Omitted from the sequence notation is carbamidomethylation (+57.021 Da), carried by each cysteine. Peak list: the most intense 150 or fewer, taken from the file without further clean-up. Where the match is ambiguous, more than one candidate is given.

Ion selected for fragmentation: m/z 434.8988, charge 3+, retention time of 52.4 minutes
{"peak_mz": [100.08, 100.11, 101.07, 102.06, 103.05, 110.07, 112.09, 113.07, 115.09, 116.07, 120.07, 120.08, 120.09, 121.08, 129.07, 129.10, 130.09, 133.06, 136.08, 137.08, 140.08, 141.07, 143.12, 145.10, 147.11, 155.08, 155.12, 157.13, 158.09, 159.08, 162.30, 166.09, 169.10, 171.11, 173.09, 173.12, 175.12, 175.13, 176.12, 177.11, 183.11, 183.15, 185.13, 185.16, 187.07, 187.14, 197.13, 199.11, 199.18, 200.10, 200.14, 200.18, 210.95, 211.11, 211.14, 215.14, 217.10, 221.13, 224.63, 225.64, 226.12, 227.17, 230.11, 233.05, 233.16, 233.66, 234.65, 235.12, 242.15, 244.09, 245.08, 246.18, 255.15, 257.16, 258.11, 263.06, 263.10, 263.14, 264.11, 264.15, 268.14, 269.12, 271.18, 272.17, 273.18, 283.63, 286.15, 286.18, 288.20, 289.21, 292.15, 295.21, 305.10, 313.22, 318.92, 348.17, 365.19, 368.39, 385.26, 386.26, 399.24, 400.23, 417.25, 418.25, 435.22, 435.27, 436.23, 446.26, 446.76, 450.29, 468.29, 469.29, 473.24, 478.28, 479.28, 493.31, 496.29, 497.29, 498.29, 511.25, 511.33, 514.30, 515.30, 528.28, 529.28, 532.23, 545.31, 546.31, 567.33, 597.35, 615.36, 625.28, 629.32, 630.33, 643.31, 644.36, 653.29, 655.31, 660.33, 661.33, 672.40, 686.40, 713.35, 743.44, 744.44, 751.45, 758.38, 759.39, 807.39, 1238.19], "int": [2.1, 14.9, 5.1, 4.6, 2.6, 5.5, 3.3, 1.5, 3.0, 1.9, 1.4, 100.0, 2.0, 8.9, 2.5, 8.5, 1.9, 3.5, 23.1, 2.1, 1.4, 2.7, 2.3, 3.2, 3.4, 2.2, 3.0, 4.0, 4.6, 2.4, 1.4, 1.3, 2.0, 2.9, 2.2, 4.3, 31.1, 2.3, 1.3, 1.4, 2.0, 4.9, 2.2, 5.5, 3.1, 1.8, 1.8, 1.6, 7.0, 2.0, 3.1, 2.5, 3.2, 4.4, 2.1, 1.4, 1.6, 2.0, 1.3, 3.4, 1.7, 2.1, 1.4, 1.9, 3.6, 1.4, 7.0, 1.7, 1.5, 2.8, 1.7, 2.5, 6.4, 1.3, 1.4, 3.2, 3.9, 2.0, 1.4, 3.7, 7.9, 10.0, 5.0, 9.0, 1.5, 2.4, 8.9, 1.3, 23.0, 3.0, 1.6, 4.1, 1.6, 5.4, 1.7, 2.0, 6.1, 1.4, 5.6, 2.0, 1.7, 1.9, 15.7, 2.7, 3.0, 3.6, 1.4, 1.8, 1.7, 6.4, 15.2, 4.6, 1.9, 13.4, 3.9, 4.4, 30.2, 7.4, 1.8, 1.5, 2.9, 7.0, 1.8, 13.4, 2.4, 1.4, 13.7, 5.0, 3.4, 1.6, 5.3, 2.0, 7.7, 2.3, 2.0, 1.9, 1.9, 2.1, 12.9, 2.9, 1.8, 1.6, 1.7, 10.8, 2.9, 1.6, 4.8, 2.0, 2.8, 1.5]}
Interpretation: ERPLFDQELR (confidence 0.99)
Modifications: none | Molecular formula: C57H91N17O18 | Precursor error: +1.4 ppm | Intensity explained: 54% | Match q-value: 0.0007 | Order not fixed by the main ion series: E1-R2, P3-L4
Fragment assignments: 175.12 y1 +R; 288.20 y2 +L; 417.25 y3 +E; 545.31 y4 +Q; 660.33 y5 +D; 807.39 y6 +F; 286.15 b2 +ER; 496.29 b4 +PL; 758.38 b6 +FD; 158.09 y1-NH3; 271.18 y2-NH3; 399.24 y3-H2O; 528.28 y4-NH3; 264.15 y4-H2O++; 643.31 y5-NH3; 268.14 b2-H2O; 269.12 b2-NH3; 365.19 b3-H2O; 478.28 b4-H2O; 102.06 a1; 468.29 a4; 183.15 internal PL-CO; 211.14 internal PL; 230.11 internal QE-CO; 244.09 internal DQ; 258.11 internal QE; 263.10 internal FD; 101.07 imm Q; 112.09 imm R-NH3; 120.08 imm F; 121.08 imm F M+1; 176.12 y1 M+1; 264.11 internal FD M+1; 289.21 y2 M+1; 418.25 y3 M+1; 469.29 a4 M+1; 479.28 b4-H2O M+1; 497.29 b4 M+1; 498.29 b4 M+2; 529.28 y4-NH3 M+1; 546.31 y4 M+1; 661.33 y5 M+1; 759.39 b6 M+1

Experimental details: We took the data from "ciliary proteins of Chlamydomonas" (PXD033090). The sample analysed here came from Chlamydomonas reinhardtii. Cilia isolated by pH shock deciliation and sucrose gradient; RIPA lysis, acetone precipitation, reduction/alkylation, trypsin digestion in SDC; nano-LC C18 (EASY-nLC1200) on Q Exactive HF-X, DDA top 20 HCD; label-free quantification. Experimental condition: strain: 21gr (CC-1690, mt+); genotype: wild type; material: cilia. The proteins had been digested by trypsin. Fragmentation technique: HCD.